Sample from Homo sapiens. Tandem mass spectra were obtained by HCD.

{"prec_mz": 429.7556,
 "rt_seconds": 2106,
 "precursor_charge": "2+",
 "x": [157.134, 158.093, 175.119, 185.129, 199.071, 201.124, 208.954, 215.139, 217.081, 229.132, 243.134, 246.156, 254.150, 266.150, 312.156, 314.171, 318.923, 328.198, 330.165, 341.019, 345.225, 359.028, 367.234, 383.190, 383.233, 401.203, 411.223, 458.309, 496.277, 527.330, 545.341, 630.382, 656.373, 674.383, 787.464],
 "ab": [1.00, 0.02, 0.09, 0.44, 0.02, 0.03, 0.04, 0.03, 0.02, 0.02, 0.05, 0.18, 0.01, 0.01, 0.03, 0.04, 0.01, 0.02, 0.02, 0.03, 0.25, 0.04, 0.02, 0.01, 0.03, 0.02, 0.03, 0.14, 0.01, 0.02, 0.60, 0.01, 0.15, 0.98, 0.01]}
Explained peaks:
mz,ion
175.119,y_1
246.156,y_2
345.225,y_3
458.309,y_4
545.341,y_5
674.383,y_6
787.464,y_7
185.129,b_2
314.171,b_3
401.203,b_4
158.093,y_1-NH3
229.132,y_2-NH3
328.198,y_3-NH3
527.330,y_5-H2O
656.373,y_6-H2O
383.190,b_4-H2O
496.277,b_5-H2O
157.134,a_2
199.071,int. ES-H2O
201.124,int. SL
215.139,int. LE-CO
217.081,int. ES
243.134,int. LE
312.156,int. LES-H2O
330.165,int. LES
Leading candidate: ALESLVAR
Confidence: almost certain
Modified residues: none; Chemical formula: C37H67N11O12; Theoretical neutral mass: 857.4971 Da; Matched intensity: 95%; Bond coverage: 7 of 7; Taxon: Homo sapiens; Neutral mass: 857.497 Da